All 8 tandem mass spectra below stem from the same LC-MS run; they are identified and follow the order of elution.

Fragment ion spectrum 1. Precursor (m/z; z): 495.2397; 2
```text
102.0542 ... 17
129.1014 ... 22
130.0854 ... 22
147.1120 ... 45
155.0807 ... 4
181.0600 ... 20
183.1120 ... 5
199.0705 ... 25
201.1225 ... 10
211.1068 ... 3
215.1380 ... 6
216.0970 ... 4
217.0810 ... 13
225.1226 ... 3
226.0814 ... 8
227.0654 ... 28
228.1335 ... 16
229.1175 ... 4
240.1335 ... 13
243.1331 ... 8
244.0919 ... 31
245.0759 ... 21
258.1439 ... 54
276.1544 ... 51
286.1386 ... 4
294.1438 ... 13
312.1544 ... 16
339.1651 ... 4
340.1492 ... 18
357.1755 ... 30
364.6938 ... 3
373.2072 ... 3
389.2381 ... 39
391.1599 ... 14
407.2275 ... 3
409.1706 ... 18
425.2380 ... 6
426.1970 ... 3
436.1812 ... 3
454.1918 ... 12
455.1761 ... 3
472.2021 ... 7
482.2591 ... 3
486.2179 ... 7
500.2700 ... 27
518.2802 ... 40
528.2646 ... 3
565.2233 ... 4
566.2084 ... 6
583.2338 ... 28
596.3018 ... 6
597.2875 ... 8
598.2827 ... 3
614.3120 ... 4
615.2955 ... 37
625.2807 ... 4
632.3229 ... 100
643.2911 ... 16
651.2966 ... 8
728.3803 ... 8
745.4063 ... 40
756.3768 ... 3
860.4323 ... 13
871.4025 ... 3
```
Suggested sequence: EDLNEIEK (firm, 99%)
Molecular formula: C41H68N10O18 | Monoisotopic mass: 988.4713 Da | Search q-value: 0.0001 | Protein match: 4-hydroxyphenylpyruvate dioxygenase (Fjoh_0729, A5FM06) | Organism: Flavobacterium johnsoniae
Fragment ions:
ion	m/z
a1	102.0542
y1-H2O	129.1014
y1-NH3	130.0854
y1	147.1120
internal-DL-CO	201.1225
internal-EI-CO	215.1380
internal-NE-CO	216.0970
a2	217.0810
internal-EI-H2O	225.1226
internal-NE-H2O	226.0814
b2-H2O	227.0654
internal-LN	228.1335
internal-DL	229.1175
internal-EI	243.1331
internal-NE	244.0919
b2	245.0759
y2-H2O	258.1439
y2	276.1544
internal-LNE-H2O	339.1651
b3-H2O	340.1492
internal-LNE	357.1755
y6-NH3++	364.6938
y6++	373.2072
y3	389.2381
b4-H2O	454.1918
b4-NH3	455.1761
b4	472.2021
internal-NEIE	486.2179
y4-H2O	500.2700
y4	518.2802
b5-H2O	583.2338
y5-H2O	614.3120
y5-NH3	615.2955
y5	632.3229
y6-NH3	728.3803
y6	745.4063
y7	860.4323

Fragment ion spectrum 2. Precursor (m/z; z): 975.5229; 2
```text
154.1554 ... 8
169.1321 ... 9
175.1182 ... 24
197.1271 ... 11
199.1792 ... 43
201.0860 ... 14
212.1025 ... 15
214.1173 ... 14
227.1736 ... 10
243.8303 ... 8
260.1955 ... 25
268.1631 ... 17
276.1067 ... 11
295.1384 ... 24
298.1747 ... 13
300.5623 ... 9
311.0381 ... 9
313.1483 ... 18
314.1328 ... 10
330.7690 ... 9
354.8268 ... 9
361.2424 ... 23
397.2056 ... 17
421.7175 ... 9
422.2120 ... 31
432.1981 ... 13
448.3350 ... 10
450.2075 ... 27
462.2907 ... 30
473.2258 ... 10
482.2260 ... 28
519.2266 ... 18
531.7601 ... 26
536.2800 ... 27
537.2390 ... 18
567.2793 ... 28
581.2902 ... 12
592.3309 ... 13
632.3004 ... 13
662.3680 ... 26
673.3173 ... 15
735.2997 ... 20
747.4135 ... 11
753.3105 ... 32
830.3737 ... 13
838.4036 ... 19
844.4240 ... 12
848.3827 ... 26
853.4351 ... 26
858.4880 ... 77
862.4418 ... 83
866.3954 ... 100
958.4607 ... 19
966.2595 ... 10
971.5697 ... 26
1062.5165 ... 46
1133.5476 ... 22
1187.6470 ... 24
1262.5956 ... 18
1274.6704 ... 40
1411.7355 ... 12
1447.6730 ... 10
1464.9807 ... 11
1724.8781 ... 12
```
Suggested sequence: LIPGGTHSSELPVAETTLK (firm, 99%)
Molecular formula: C86H144N22O29 | Monoisotopic mass: 1949.0470 Da | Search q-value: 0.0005 | Protein match: Alkyl hydroperoxide reductase/ Thiol specific antioxidant/ Mal allergen (Fjoh_2010, A5FIC7) | Organism: Flavobacterium johnsoniae
Fragment ions:
ion	m/z
a2	199.1792
internal-PGG	212.1025
b2	227.1736
y2	260.1955
internal-IPG	268.1631
internal-PGGT	313.1483
y3	361.2424
internal-PVAE	397.2056
internal-PGGTH	450.2075
y4	462.2907
internal-PGGTHS	537.2390
y6	662.3680
y17-H2O++	853.4351
y8	858.4880
y17++	862.4418
y9	971.5697
y11	1187.6470
y12	1274.6704
y13	1411.7355

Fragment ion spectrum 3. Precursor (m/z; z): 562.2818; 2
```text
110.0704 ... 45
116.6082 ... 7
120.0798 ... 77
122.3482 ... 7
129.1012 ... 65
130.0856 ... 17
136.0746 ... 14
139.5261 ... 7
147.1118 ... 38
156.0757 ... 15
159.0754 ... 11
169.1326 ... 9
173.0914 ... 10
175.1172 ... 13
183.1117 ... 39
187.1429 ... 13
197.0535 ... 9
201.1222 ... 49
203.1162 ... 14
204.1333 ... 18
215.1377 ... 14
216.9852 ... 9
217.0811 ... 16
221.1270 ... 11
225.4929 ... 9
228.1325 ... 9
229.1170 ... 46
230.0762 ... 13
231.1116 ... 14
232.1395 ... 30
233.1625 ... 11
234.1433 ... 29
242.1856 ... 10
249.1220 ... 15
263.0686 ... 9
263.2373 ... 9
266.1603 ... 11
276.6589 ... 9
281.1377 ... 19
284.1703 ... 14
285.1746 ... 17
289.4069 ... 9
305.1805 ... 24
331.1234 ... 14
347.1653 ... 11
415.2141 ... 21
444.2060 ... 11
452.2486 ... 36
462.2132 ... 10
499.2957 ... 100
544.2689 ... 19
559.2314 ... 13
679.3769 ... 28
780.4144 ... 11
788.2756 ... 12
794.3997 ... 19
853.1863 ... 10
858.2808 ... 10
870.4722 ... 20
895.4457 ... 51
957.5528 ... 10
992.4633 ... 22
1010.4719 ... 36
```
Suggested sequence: LDTDNLFASK (firm, 99%)
Molecular formula: C49H78N12O18 | Monoisotopic mass: 1122.5557 Da | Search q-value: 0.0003 | Protein match: Pyrrolo-quinoline quinone repeat domain-containing protein (Fjoh_0237, A5FNF3) | Organism: Flavobacterium johnsoniae
Fragment ions:
ion	m/z
Imm-F	120.0798
y1-H2O	129.1012
y1-NH3	130.0856
y1	147.1118
a2	201.1222
b2	229.1170
y2	234.1433
y3	305.1805
internal-TDN	331.1234
internal-TDNL	444.2060
y4	452.2486
b5	559.2314
y6	679.3769
y7	794.3997
y8	895.4457
y9-H2O	992.4633
y9	1010.4719

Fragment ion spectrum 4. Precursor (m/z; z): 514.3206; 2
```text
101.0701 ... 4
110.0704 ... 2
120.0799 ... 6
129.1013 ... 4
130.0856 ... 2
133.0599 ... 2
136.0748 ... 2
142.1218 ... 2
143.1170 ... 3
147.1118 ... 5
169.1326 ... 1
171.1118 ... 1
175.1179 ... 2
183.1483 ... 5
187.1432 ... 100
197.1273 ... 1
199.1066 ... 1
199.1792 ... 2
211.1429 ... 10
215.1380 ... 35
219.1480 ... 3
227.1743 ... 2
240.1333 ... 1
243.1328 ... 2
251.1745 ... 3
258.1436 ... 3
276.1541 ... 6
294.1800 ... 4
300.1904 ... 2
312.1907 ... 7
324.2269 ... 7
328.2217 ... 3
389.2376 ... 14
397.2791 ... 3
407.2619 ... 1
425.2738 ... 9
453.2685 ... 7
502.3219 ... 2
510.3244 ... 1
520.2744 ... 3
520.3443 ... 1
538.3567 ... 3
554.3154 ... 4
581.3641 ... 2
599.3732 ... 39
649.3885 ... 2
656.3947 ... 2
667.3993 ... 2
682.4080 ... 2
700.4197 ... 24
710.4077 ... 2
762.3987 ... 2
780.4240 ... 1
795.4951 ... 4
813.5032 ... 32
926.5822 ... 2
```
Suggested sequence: TLITPIIEK (firm, 99%)
Molecular formula: C48H86N10O14 | Monoisotopic mass: 1026.6325 Da | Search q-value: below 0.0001 | Protein match: Methylmalonyl-CoA mutase-like protein (Fjoh_0013, A5FP20) | Organism: Flavobacterium johnsoniae
Fragment ions:
ion	m/z
y1-H2O	129.1013
y1-NH3	130.0856
y1	147.1118
internal-TP-CO	171.1118
internal-PI-CO	183.1483
a2	187.1432
b2-H2O	197.1273
internal-TP	199.1066
internal-LI-CO	199.1792
internal-PI	211.1429
b2	215.1380
internal-LI	227.1743
internal-IE	243.1328
y2-H2O	258.1436
y2	276.1541
internal-ITP-H2O	294.1800
y5++	300.1904
internal-ITP	312.1907
internal-PII	324.2269
b3	328.2217
y3	389.2376
internal-LITP	425.2738
internal-PIIE	453.2685
y4	502.3219
y5-H2O	581.3641
y5	599.3732
y6-H2O	682.4080
y6	700.4197
y7-H2O	795.4951
y7	813.5032
y8	926.5822

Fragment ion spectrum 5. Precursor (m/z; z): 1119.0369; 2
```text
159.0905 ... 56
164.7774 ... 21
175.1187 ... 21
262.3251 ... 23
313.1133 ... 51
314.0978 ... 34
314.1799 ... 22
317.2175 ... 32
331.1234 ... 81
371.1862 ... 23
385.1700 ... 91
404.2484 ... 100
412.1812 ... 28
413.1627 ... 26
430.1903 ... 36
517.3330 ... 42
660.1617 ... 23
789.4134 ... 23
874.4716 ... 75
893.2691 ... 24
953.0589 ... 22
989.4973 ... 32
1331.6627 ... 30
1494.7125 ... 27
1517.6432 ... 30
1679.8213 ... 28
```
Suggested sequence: QSDVQGKYDNLDGNWISGIK (firm, 99%)
Molecular formula: C97H149N27O34 | Monoisotopic mass: 2236.0760 Da | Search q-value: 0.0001 | Protein match: DUF2723 domain-containing protein (Fjoh_1626, A5FJG8) | Organism: Flavobacterium johnsoniae
Fragment ions:
ion	m/z
Imm-W	159.0905
b3-H2O	313.1133
b3-NH3	314.0978
internal-QGK	314.1799
y3	317.2175
b3	331.1234
y4	404.2484
b4-H2O	412.1812
b4-NH3	413.1627
b4	430.1903
y5	517.3330
y8	874.4716
y9	989.4973
y12	1331.6627
y13	1494.7125
b14-NH3	1517.6432
y15	1679.8213

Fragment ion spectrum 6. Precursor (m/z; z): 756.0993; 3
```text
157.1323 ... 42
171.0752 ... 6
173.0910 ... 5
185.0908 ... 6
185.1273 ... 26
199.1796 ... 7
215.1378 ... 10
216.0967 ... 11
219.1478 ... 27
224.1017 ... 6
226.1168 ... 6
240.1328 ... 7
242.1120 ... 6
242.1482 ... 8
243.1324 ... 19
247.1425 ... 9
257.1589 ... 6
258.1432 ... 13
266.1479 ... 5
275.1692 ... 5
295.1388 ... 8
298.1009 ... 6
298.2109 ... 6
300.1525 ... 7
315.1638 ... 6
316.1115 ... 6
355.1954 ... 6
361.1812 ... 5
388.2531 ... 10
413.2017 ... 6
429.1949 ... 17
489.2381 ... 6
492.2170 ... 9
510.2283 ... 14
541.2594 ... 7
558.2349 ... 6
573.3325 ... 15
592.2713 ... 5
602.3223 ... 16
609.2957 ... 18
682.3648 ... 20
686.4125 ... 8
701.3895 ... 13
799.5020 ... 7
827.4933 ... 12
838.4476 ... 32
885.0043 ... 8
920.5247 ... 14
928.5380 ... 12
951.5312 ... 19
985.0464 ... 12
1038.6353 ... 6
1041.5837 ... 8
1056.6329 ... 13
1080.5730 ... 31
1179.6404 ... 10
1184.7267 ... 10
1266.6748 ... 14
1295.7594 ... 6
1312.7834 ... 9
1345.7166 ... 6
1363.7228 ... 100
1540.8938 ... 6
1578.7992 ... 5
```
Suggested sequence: ALIEADIEVQKKEIIGQLQK (firm, 99%)
Molecular formula: C101H176N26O32 | Monoisotopic mass: 2265.2944 Da | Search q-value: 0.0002 | Protein match: 30S ribosomal protein S1 (rpsA, A5FG81) | Organism: Flavobacterium johnsoniae
Fragment ions:
ion	m/z
a2	157.1323
b2	185.1273
y2-H2O	257.1589
y2-NH3	258.1432
y2	275.1692
internal-EAD-H2O	298.1009
b3	298.2109
internal-ADI	300.1525
internal-EAD	316.1115
y3	388.2531
internal-IEAD	429.1949
y5	573.3325
y6	686.4125
y7	799.5020
y14++	827.4933
y15++	885.0043
y16++	920.5247
y8	928.5380
y17++	985.0464
y18++	1041.5837
y9	1056.6329
y10	1184.7267
y11-NH3	1295.7594
y11	1312.7834
y13	1540.8938

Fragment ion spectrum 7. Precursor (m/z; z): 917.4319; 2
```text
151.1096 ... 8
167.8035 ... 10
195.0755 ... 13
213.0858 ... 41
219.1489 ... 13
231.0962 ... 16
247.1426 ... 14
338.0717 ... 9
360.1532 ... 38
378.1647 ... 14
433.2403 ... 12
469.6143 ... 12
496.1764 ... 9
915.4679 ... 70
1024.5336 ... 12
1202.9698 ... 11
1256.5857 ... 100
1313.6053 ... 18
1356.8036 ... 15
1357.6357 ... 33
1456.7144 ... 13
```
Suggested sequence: ETFVTPEDYRYPFLG (good, 90%)
Molecular formula: C87H120N18O26 | Monoisotopic mass: 1832.8621 Da | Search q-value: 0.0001 | Protein match: L-glutamate gamma-semialdehyde dehydrogenase (Fjoh_1753, A5FJ30) | Organism: Flavobacterium johnsoniae
Fragment ions:
ion	m/z
b2-H2O	213.0858
internal-FV-CO	219.1489
b2	231.0962
internal-FV	247.1426
b3-H2O	360.1532
b3	378.1647
y4	433.2403
y7	915.4679
y10	1256.5857
y11	1357.6357
y12	1456.7144

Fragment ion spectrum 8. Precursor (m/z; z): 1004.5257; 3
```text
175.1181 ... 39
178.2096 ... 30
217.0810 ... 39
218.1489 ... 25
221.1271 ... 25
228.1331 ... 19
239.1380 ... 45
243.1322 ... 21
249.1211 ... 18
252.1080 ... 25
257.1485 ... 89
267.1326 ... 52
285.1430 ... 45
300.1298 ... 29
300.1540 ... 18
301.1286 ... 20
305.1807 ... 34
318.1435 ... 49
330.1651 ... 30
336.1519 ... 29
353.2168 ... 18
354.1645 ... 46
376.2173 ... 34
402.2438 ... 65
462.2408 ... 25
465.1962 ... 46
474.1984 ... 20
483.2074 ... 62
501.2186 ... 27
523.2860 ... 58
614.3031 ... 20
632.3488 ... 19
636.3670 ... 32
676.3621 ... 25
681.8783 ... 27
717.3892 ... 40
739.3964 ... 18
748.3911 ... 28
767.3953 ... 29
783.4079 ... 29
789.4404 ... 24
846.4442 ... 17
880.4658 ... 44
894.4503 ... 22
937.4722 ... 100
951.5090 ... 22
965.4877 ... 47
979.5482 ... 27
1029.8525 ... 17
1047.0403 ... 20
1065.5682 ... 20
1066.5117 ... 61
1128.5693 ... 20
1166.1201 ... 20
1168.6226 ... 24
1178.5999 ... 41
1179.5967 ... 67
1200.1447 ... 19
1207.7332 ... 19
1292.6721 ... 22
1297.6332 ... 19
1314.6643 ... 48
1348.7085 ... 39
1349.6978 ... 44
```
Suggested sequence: YGKIDVLINNAAVSGFGLLEGYSIDQVR (good, 90%)
Molecular formula: C136H215N35O42 | Monoisotopic mass: 3010.5764 Da | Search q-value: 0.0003 | Protein match: Short-chain dehydrogenase/reductase SDR (Fjoh_3192, A5FF05) | Organism: Flavobacterium johnsoniae
Fragment ions:
ion	m/z
y1	175.1181
internal-NNA	300.1298
internal-LEG	300.1540
y3	402.2438
b6	676.3621
y6	717.3892
b7	789.4404
y8	937.4722
y9	1066.5117
y22++	1168.6226
y10	1179.5967
y11	1292.6721
y12	1349.6978

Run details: The sample was taken from Flavobacterium johnsoniae UW101. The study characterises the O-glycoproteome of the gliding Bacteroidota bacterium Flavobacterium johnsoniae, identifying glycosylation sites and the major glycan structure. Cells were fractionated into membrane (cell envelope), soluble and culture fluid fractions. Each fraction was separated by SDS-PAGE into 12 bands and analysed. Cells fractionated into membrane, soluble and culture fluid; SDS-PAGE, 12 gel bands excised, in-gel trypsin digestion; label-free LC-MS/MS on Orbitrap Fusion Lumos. Recorded for this sample: strain: UW101; material: soluble fraction; extract: SDS-PAGE gel bands, trypsin digest. Proteins were subjected to digestion with trypsin. The experiment used Orbitrap Fusion Lumos as its mass spectrometer.